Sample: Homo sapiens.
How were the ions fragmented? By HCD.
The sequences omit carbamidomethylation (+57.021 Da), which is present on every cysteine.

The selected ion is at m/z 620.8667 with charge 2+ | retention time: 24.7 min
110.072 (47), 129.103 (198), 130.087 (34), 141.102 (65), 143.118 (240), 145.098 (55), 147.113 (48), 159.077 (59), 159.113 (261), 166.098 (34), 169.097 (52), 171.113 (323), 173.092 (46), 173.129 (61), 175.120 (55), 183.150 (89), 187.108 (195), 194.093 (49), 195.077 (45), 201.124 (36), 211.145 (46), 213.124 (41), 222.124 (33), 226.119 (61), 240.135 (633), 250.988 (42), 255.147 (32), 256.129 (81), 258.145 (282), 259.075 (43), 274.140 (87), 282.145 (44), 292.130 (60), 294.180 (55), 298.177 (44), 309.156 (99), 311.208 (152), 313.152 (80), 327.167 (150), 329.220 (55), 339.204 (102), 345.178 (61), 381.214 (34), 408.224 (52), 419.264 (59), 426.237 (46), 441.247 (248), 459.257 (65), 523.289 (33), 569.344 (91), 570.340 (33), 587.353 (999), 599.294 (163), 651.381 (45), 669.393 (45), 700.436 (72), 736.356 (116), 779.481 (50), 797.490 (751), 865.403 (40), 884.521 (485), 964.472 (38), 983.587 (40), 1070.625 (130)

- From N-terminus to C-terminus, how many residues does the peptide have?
  It contains 13 residues.

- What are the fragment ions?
  147.113 y1, 419.264 y4, 587.353 y6, 294.180 y6++, 700.436 y7, 797.490 y8, 884.521 y9, 983.587 y10, 1070.625 y11, 171.113 b2, 258.145 b3, 129.103 y1-H2O, 130.087 y1-NH3, 569.344 y6-H2O, 779.481 y8-H2O, 240.135 b3-H2O, 339.204 b4-H2O, 426.237 b5-H2O, 523.289 b6-H2O, 143.118 a2, 141.102 internal PA-CO, 159.077 internal AS, 159.113 internal SV-CO, 169.097 internal PA, 183.150 internal PI-CO, 187.108 internal SV, 211.145 internal PI, 226.119 internal PAG, 256.129 internal SVS-H2O, 274.140 internal SVS, 298.177 internal SPI, 313.152 internal PAGS, 345.178 internal ASVS, 441.247 internal PAGSK

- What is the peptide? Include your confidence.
  VASVSPIPAGSKK
Probability correct: 99%
Probably mixed in: QM(ox)VEHGGFYR [z=2] - 175.120 y1, 599.294 y5, 736.356 y6, 865.403 y7, 964.472 y8